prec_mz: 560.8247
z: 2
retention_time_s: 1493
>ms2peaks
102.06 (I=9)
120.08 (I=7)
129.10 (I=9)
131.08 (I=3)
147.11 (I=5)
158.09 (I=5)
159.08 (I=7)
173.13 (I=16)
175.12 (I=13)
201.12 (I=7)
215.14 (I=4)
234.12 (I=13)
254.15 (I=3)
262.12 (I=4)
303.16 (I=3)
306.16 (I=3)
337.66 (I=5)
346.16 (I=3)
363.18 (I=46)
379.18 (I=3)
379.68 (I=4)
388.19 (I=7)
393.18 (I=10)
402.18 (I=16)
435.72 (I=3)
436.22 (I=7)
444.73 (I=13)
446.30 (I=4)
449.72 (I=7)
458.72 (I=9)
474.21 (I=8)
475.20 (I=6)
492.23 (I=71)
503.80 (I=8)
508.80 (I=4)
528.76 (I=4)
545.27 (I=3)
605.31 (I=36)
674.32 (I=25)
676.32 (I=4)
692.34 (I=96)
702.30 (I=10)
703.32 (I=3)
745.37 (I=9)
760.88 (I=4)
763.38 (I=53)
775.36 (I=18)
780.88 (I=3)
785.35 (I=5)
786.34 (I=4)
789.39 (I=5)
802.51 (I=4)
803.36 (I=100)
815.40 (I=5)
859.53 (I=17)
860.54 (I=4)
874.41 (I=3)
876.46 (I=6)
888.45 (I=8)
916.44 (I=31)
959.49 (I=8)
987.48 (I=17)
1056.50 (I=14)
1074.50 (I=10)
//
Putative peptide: NFGDIKVSLK (90%)
Calculated mass: 1119.6288 Da
Error: +5.4 ppm
Share of listed intensity explained: 8%
Bond coverage: 5 of 9
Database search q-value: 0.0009
Species: Nitratidesulfovibrio vulgaris
Residues whose order the peaks leave open: D4-K6, V7-L9
Fragment ions: 859.53 = y8; 234.12 = a2; 129.10 = y1-18; 503.80 = y9^2; 120.08 = F immonium; 147.11 = y1; 446.30 = y4; 802.51 = y7; 262.12 = b2
Another precursor seems to contribute: TGTREEELASLEGMR/3 at m/z 560.28, with 159.08 = b2; 175.12 = y1; 306.16 = y2; 363.18 = y3; 492.23 = y4; 545.27 = b5; 605.31 = y5; 674.32 = b6; 692.34 = y6; 763.38 = y7; 803.36 = b7; 876.46 = y8; 916.44 = b8; 987.48 = b9

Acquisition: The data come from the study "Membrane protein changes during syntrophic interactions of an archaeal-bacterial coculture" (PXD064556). The study covers Nitratidesulfovibrio vulgaris str. Hildenborough and Methanococcus maripaludis S2. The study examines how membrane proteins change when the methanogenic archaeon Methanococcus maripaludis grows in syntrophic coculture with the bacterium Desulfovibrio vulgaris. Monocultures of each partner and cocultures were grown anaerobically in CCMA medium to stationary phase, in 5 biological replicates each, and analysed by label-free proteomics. Recorded for this sample: material: whole cells; medium: CCMA medium, anaerobic, 37 °C; time: stationary phase. enzyme=trypsin. Instrument: Orbitrap Exploris 480 (fragmentation by HCD).